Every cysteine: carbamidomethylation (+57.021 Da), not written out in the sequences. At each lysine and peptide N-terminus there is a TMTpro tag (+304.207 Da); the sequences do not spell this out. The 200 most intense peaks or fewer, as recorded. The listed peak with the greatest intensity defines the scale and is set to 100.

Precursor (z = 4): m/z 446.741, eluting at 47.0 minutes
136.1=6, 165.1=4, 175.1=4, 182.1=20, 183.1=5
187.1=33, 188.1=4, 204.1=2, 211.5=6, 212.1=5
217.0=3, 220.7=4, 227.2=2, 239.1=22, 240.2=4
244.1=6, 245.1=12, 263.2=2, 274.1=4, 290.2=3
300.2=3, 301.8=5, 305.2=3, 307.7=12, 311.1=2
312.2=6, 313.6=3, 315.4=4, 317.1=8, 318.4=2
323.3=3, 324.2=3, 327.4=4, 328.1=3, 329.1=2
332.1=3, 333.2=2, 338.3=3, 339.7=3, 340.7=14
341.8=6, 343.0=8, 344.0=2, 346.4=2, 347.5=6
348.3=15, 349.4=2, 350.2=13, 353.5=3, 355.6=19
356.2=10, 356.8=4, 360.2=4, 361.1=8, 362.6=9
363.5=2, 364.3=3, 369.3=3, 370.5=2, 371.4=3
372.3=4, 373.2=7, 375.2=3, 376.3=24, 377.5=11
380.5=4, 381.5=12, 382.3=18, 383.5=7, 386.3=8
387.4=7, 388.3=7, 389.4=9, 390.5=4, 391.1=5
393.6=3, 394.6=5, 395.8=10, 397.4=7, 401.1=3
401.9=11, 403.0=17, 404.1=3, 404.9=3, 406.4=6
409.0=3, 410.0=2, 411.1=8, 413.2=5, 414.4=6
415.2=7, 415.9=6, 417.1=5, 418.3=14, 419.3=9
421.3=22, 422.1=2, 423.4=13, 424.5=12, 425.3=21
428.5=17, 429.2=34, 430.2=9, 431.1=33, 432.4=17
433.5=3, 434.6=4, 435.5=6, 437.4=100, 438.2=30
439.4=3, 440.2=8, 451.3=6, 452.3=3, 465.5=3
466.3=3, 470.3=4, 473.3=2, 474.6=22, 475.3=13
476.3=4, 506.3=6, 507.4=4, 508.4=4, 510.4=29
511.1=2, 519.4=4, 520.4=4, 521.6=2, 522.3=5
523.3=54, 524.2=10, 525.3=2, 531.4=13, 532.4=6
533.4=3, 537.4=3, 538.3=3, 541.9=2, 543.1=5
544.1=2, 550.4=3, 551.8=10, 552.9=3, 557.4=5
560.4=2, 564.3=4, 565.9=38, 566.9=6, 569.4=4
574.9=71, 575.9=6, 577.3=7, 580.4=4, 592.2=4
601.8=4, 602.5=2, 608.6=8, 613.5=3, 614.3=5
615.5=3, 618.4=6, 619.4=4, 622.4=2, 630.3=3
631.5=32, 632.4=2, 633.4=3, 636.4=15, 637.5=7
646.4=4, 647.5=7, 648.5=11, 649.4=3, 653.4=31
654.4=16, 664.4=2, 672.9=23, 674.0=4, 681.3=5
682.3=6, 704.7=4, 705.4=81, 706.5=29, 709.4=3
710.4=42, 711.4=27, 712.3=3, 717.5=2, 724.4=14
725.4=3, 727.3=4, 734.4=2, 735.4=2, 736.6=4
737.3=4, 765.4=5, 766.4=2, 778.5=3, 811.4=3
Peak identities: 811.4 [y6], 510.4 [y8^2], 574.9 [y9^2], 631.5 [y10^2], 376.3 [b1], 523.3 [b2], 636.4 [b3], 551.8 [b7^2], 672.9 [b9^2], 348.3 [a1], 524.2 [b2 iso1], 637.5 [b3 iso1]
Potential peptides: {"AFLEAHELEQHR": "99%"}
Mods: only the fixed ones
Intensity explained: 16%
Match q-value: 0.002
Source protein: Zinc finger protein 629 (ZNF629, Q9UEG4)
Position in protein: 522-533
Taxon: Homo sapiens
Precursor neutral mass: 1782.935 Da

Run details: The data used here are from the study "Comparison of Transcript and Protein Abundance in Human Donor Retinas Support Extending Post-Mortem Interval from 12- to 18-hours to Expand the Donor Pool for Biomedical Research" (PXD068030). Taxonomy: Homo sapiens. Conditions of this sample: material: retina (macular punch inferior to fovea); mixed in multiplex: post-mortem interval 12 h and 18 h, 7 donors; fraction: high pH fraction 21% acetonitrile. The enzyme used for digestion was trypsin. Instrument: Orbitrap Eclipse; fragmentation: CID. Fragment masses are of low resolution, good to about 0.5 m/z.